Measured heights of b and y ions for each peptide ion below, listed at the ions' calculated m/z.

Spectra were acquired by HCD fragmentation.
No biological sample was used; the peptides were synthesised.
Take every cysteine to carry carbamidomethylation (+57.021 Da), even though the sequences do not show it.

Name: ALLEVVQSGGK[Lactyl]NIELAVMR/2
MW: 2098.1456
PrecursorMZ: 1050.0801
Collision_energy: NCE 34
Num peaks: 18
175.119 83 y1
185.128 56 b2
298.213 46 b3
306.159 25 y2
405.228 18 y3
427.255 57 b4
476.265 25 y4
526.324 28 b5
589.349 22 y5
718.392 21 y6
831.476 12 y7
945.519 23 y8
1202.656 22 y10
1259.678 71 y11
1346.710 100 y12
1474.768 84 y13
1573.837 54 y14
1672.905 20 y15

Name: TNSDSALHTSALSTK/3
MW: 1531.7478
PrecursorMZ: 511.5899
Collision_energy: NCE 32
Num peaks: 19
147.113 100 y1
216.098 40 b2
248.160 24 y2
335.193 17 y3
422.730 24 y8²⁺
514.790 4 y10²⁺
543.247 2 b11²⁺
558.306 35 y11²⁺
576.226 2 b6
606.346 8 y6
615.820 10 y12²⁺
659.336 41 y13²⁺
689.310 5 b7
707.393 24 y7
716.357 5 y14²⁺
844.452 23 y8
927.417 2 b9
957.536 8 y9
1115.605 1 y11

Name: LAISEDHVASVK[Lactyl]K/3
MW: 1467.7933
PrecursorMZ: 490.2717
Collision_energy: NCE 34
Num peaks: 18
147.113 76 y1
185.128 74 b2
347.229 78 y2
420.751 27 y7²⁺
446.297 11 y3
478.264 20 y8²⁺
533.329 28 y4
542.785 8 y9²⁺
586.301 100 y10²⁺
604.366 78 y5
642.843 46 y11²⁺
678.362 29 y12²⁺
703.435 40 y6
766.373 5 b7
840.494 19 y7
955.521 17 y8
1084.563 11 y9
1171.595 29 y10

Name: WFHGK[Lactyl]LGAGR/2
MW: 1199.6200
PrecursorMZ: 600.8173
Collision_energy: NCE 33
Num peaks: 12
175.119 27 y1
303.178 2 y3
334.155 2 b2
360.199 9 y4
434.243 100 y8²⁺
471.214 13 b3
473.283 13 y5
507.778 12 y9²⁺
673.399 12 y6
730.421 73 y7
867.480 49 y8
1014.548 8 y9

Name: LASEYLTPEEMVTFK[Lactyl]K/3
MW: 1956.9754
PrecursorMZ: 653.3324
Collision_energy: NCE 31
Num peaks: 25
147.113 45 y1
185.128 40 b2
272.160 29 b3
298.176 7 y4²⁺
347.229 42 y2
347.710 2 y5²⁺
401.203 4 b4
494.297 36 y3
542.273 5 y8²⁺
564.266 16 b5
590.800 37 y9²⁺
595.345 100 y4
641.323 3 y10²⁺
677.350 20 b6
694.413 39 y5
778.398 6 b7
825.454 29 y6
875.451 1 b8
887.434 3 y14²⁺
954.496 37 y7
1004.494 4 b9
1083.539 11 y8
1133.536 7 b10
1180.592 14 y9
1281.640 6 y10

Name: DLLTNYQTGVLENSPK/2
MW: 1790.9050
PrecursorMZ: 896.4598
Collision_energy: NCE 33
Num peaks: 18
147.113 32 y1
229.118 100 b2
244.166 47 y2
331.198 24 y3
342.202 31 b3
443.250 12 b4
445.241 32 y4
574.283 30 y5
687.367 54 y6
720.356 12 b6
786.436 15 y7
843.457 64 y8
944.505 87 y9
1072.563 45 y10
1218.636 12 b11
1235.627 58 y11
1349.670 45 y12
1450.717 36 y13

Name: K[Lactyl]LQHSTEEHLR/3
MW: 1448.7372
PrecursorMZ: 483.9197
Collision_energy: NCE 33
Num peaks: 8
175.119 45 y1
288.203 38 y2
425.262 64 y3
504.746 83 y8²⁺
554.305 55 y4
625.318 56 y10²⁺
683.347 45 y5
871.427 100 y7

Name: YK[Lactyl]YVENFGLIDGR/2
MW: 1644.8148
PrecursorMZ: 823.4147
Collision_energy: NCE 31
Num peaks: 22
175.119 21 y1
232.140 49 y2
347.167 31 y3
364.187 100 b2
389.216 2 y7²⁺
460.251 14 y4
527.250 36 b3
573.336 3 y5
593.793 1 b9²⁺
626.318 1 b4
630.357 30 y6
650.335 2 b10²⁺
736.359 2 b12²⁺
755.361 3 b5
777.425 19 y7
891.468 21 y8
1016.472 2 b7
1020.511 41 y9
1119.579 38 y10
1282.643 84 y11
1299.662 1 b10
1414.689 1 b11

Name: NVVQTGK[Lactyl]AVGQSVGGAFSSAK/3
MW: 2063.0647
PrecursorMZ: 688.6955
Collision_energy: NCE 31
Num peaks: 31
147.113 34 y1
214.119 48 b2
270.145 2 y5²⁺
305.182 10 y3
313.187 12 b3
392.214 15 y4
412.219 3 y9²⁺
435.738 3 b8²⁺
441.246 6 b4
485.272 1 b9²⁺
513.783 2 b10²⁺
539.282 16 y5
542.293 20 b5
610.320 12 y6
633.328 20 y14²⁺
667.341 32 y7
670.862 7 b13²⁺
724.362 100 y8
799.431 18 b7
823.431 34 y9
870.468 10 b8
876.450 8 y18²⁺
910.463 33 y10
969.536 10 b9
975.518 1 y20²⁺
1026.558 5 b10
1038.521 3 y11
1095.543 15 y12
1154.616 1 b11
1194.611 8 y13
1241.648 1 b12

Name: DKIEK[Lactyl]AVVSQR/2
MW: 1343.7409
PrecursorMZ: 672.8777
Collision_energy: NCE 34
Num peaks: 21
175.119 21 y1
244.129 31 b2
303.178 3 y2
357.213 24 b3
390.210 19 y3
430.253 1 y7²⁺
486.256 8 b4
489.278 22 y4
494.775 1 y8²⁺
551.317 1 y9²⁺
588.346 25 y5
615.364 8 y10²⁺
659.383 53 y6
686.372 6 b5
757.409 4 b6
856.477 4 b7
859.500 50 y7
955.546 2 b8
988.542 100 y8
1042.578 1 b9
1101.626 60 y9